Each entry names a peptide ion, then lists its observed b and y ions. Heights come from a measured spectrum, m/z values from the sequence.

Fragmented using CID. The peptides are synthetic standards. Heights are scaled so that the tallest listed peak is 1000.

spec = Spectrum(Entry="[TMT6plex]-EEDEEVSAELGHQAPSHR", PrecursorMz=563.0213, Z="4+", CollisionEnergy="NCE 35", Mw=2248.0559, peak_list=[(175.12,20,"y1"),(248.63,150,"y4^2+"),(284.15,10,"y5^2+"),(312.18,10,"y2"),(359.21,40,"b1"),(399.21,40,"y3"),(401.54,20,"y11^3+"),(416.71,60,"y7^2+"),(430.55,140,"y12^3+"),(445.22,320,"y8^2+"),(463.57,280,"y13^3+"),(488.26,80,"b2"),(496.26,330,"y4"),(501.77,180,"y9^2+"),(506.59,80,"y14^3+"),(549.60,150,"y15^3+"),(567.30,20,"y5"),(587.94,20,"y16^3+"),(601.80,430,"y11^2+"),(603.28,180,"b3"),(630.96,30,"y17^3+"),(645.32,1000,"y12^2+"),(692.32,10,"b17^3+"),(694.86,250,"y13^2+"),(695.36,280,"y6"),(732.32,110,"b4"),(759.38,110,"y14^2+"),(777.86,40,"b12^2+"),(823.90,10,"y15^2+"),(841.89,90,"b13^2+"),(861.37,450,"b5"),(877.41,70,"b14^2+"),(960.44,60,"b6"),(969.45,20,"b16^2+")])

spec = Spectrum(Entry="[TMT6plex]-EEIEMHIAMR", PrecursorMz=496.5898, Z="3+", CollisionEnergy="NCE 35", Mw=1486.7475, peak_list=[(175.12,70,"y1"),(306.16,70,"y2"),(314.17,329,"y5^2+"),(359.21,57,"b1"),(377.20,538,"y3"),(379.69,538,"y6^2+"),(444.21,95,"y7^2+"),(488.26,297,"b2"),(490.28,1000,"y4"),(499.74,76,"b6^2+"),(500.76,25,"y8^2+"),(556.29,215,"b7^2+"),(565.28,38,"y9^2+"),(591.80,101,"b8^2+"),(601.34,158,"b3"),(627.34,279,"y5"),(657.33,38,"b9^2+"),(730.38,633,"b4"),(758.38,76,"y6"),(861.42,399,"b5"),(887.42,38,"y7"),(998.48,13,"b6")])

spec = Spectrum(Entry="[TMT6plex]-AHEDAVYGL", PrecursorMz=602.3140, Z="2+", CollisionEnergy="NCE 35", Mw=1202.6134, peak_list=[(189.12,10,"y2"),(341.67,60,"b4^2+"),(352.19,250,"y3"),(377.19,410,"b5^2+"),(426.72,1000,"b6^2+"),(438.27,20,"b2"),(451.26,20,"y4"),(508.26,700,"b7^2+"),(522.29,30,"y5"),(536.77,920,"b8^2+"),(567.31,20,"b3"),(682.34,40,"b4"),(753.37,100,"b5"),(852.44,820,"b6"),(1015.50,20,"b7")])

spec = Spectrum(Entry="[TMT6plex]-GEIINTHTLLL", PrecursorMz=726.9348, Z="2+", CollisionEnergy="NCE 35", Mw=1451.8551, peak_list=[(416.23,10,"b2"),(497.78,50,"b7^2+"),(529.32,10,"b3"),(548.30,390,"b8^2+"),(583.84,50,"y10^2+"),(596.38,240,"y5"),(604.85,570,"b9^2+"),(642.40,30,"b4"),(661.39,1000,"b10^2+"),(756.45,30,"b5"),(857.49,60,"b6"),(994.55,40,"b7")])

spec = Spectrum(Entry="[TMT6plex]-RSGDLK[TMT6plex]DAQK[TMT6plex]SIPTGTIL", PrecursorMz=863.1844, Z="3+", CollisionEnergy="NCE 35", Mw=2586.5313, peak_list=[(386.27,30,"b1"),(473.30,20,"b2"),(530.32,20,"b3"),(558.35,60,"b6^2+"),(579.87,30,"y9^2+"),(601.36,120,"y6"),(615.86,1000,"b7^2+"),(645.35,410,"b4"),(651.38,30,"b8^2+"),(714.44,80,"y7"),(715.41,20,"b9^2+"),(758.44,30,"b5"),(801.47,20,"y8"),(894.04,70,"b10^2+"),(915.56,50,"y13^2+"),(937.56,130,"b11^2+"),(972.10,470,"y14^2+"),(994.10,240,"b12^2+"),(1058.12,20,"y16^2+"),(1093.15,50,"b14^2+"),(1101.64,40,"y17^2+"),(1121.66,50,"b15^2+"),(1158.73,40,"y9"),(1172.18,70,"b16^2+"),(1228.73,10,"b17^2+"),(1230.72,60,"b7"),(1286.79,10,"y10"),(1357.83,240,"y11")])

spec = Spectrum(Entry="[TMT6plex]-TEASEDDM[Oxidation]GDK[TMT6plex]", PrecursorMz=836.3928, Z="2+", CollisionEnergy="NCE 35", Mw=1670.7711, peak_list=[(331.22,134,"b1"),(376.28,1000,"y1"),(405.70,30,"y5^2+"),(460.26,358,"b2"),(463.21,30,"y6^2+"),(491.30,75,"y2"),(531.30,134,"b3"),(548.32,119,"y3"),(618.33,134,"b4"),(671.29,60,"y10^2+"),(695.36,642,"y4"),(747.37,328,"b5"),(810.39,627,"y5"),(862.40,776,"b6"),(925.41,104,"y6"),(977.43,925,"b7"),(1054.46,15,"y7"),(1124.46,60,"b8"),(1141.49,119,"y8"),(1212.53,164,"y9"),(1296.51,761,"b10")])